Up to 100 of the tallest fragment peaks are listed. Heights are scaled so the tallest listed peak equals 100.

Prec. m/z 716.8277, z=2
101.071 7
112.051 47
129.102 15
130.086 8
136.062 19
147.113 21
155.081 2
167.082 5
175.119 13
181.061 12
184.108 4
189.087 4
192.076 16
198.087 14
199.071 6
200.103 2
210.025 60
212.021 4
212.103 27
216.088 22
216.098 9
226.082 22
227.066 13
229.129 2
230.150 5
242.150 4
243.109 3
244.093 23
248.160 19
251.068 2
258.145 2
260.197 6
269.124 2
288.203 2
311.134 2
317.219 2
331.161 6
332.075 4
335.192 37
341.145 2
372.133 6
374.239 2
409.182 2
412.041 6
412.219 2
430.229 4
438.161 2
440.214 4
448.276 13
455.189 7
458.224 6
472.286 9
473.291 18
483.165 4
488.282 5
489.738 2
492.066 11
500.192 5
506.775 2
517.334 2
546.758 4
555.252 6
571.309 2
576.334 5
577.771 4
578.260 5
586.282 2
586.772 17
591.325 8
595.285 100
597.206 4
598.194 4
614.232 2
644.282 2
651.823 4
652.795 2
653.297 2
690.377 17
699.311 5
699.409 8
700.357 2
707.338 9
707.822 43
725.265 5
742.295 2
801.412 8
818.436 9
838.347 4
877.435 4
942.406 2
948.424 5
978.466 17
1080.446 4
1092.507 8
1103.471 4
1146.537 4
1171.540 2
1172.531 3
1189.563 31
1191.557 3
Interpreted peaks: y10++ (595.285), prec-H2O++ (707.822), y3 (335.192), y10 (1189.563), int. PN (212.103), b2 (244.093), b2-H2O (226.082), y1 (147.113), y2 (248.160), y6 (690.377), y8 (978.466), y10-NH3++ (586.772), y1-H2O (129.102), y4 (448.276), b2-NH3 (227.066), a2 (216.098), y7 (818.436), y1-NH3 (130.086), y7-NH3 (801.412), y9 (1092.507), a1 (101.071), b4 (455.189), int. PNC[Carbamidomethyl] (372.133), y5 (576.334), int. PNC[Carbamidomethyl]Q (500.192), y2-H2O (230.150), b6-H2O (725.265), b5-H2O (597.206), y9++ (546.758), int. ST (189.087), int. QL (242.150), b9-H2O (1080.446), b5-NH3 (598.194), int. PN-CO (184.108), int. QLST (430.229), int. QN (243.109), y10-NH3 (1172.531), b3 (341.145), y11-NH3++ (644.282), b4-NH3 (438.161), int. PNC[Carbamidomethyl]QN (614.232), int. PNC[Carbamidomethyl]QNQ (742.295), y10-H2O++ (586.282), y11++ iso1 (653.297), y11++ (652.795), y8++ (489.738)
Top candidate: QDPNC[Carbamidomethyl]QNQLSTK (99%)
Elemental formula: C56H93N19O23S | Intensity explained: 58% | Cleavages seen: 11 of 11 | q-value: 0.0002 | Protein match: Uncharacterized protein (PLOB_00033633, A0ABN8P0M1) | Organism: Porites lobata | Observed mass: 1431.641 Da

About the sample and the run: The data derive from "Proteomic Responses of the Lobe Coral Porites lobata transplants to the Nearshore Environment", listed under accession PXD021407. The origin of the sample is Porites lobata. Experimental condition: material: coral fragment; extract: host S9 post-mitochondrial protein fraction, tryptic digest. Peptides were generated by digestion with trypsin. Acquisition: HCD on Q Exactive.